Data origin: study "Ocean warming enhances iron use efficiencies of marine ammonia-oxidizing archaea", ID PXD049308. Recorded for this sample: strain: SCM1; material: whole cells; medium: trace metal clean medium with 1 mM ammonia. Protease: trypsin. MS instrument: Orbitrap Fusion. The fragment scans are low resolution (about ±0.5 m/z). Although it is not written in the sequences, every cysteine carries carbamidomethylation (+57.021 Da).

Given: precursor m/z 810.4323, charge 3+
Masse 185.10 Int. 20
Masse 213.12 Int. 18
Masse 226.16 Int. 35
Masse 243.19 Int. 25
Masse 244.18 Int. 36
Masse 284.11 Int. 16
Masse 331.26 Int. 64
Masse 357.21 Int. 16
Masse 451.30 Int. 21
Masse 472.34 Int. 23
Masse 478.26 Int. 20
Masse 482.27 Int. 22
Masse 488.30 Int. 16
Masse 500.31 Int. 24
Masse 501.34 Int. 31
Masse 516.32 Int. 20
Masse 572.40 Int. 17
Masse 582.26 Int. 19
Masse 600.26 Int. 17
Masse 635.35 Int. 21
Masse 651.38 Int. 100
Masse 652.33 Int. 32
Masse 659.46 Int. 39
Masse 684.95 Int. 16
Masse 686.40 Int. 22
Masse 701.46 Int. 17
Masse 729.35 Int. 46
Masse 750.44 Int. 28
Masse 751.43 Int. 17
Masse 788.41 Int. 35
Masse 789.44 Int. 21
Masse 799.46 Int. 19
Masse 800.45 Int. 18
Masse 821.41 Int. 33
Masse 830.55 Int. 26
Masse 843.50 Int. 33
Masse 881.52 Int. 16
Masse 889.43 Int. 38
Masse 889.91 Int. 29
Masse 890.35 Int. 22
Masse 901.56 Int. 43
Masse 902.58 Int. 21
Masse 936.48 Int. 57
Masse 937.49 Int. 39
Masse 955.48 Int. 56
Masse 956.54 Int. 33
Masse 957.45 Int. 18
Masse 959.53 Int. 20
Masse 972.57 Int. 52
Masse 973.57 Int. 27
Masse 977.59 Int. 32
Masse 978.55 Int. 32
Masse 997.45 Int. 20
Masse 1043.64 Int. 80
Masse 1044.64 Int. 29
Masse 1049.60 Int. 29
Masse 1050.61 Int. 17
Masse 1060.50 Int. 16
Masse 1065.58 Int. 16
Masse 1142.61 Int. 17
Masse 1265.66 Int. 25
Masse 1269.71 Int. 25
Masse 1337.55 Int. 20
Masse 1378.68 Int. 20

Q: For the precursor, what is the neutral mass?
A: 2428.275 Da [(m/z − 1.00728) × 3].

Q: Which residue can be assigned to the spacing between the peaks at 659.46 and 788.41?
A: The gap amounts to 128.95; the matching residue is glutamate (E) at residue mass 129.04.

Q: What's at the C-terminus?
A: K, lysine.

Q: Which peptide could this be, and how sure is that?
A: LADSIADITTQASVAAIESAGISPK
Est. probability: 99%
Other contenders: none in contention

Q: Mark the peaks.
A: 1043.64 is y11, 331.26 is y3, 972.57 is y10, 729.35 is b15^2, 901.56 is y9, 659.46 is y7, 244.18 is y2, 226.16 is y2-H2O, 788.41 is y8, 821.41 is b17^2, 501.34 is y5, 1044.64 is y11 13C, 1269.71 is b13-H2O, 500.31 is b5, 472.34 is a5, 686.40 is b7, 482.27 is b5-H2O, 635.35 is b13-H2O^2, 789.44 is y8 13C, 902.58 is y9 13C, 185.10 is b2, 799.46 is b8, 572.40 is y6, 1065.58 is y22^2, 684.95 is b14-H2O^2

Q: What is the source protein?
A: Propanoyl-CoA C-acyltransferase (Nmar_1631, A9A649), residues 20 to 44.